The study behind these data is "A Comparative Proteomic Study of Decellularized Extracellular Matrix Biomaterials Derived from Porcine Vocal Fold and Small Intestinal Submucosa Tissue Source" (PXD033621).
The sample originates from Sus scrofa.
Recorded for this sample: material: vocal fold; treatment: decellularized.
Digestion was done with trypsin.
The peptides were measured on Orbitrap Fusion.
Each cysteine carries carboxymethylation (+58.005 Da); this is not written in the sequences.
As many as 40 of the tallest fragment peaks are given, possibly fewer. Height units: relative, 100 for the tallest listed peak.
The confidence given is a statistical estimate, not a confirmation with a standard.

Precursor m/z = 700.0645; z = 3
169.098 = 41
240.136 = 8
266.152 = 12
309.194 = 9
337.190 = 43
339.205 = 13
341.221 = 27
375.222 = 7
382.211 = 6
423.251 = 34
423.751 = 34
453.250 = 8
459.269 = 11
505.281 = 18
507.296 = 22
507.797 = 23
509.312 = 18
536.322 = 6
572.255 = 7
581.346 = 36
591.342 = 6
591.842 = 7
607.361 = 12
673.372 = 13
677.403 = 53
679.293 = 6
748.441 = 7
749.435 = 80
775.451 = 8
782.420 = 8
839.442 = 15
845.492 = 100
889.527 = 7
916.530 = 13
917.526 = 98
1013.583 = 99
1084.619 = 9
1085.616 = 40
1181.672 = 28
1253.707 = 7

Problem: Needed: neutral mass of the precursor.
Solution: 2097.172 Da, found by subtracting 1.00728 from the m/z and multiplying the difference by 3.

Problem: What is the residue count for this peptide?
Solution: 24 residues.

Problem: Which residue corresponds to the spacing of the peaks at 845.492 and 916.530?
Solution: The peaks are 71.038 apart, matching alanine (A) with residue mass 71.037.

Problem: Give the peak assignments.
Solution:
ion	m/z
internal PA	169.098
internal PAA	240.136
internal PAP	266.152
internal APAP	337.190
y7 2+	339.205
y3	341.221
b9 2+	375.222
internal PAAAA	382.211
y9 2+	423.251
b10 2+	423.751
internal PAAAAA	453.250
b11 2+	459.269
internal PAPAPA	505.281
y11 2+	507.296
b12 2+	507.797
y5	509.312
b7	581.346
y13 2+	591.342
b14 2+	591.842
y7	677.403
y8	748.441
b9	749.435
y9	845.492
a11	889.527
y10	916.530
b11	917.526
y11	1013.583
y12	1084.619
b13	1085.616
y13	1181.672
b15	1253.707

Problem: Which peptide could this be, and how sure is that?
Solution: {"KPAAAAAPAPAPAPAPAPAPAPPK": "99%"}

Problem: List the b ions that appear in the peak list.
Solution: b7, b9, b10, b11, b12, b13, b14 and b15.

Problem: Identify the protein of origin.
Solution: Myosin light chain 1/3, skeletal muscle isoform (A0A8D1JT38), residues 9 to 32 (shared; other genes: 4).

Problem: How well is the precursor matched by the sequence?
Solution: The m/z calculates to 700.0651, so the error is -0.9 ppm.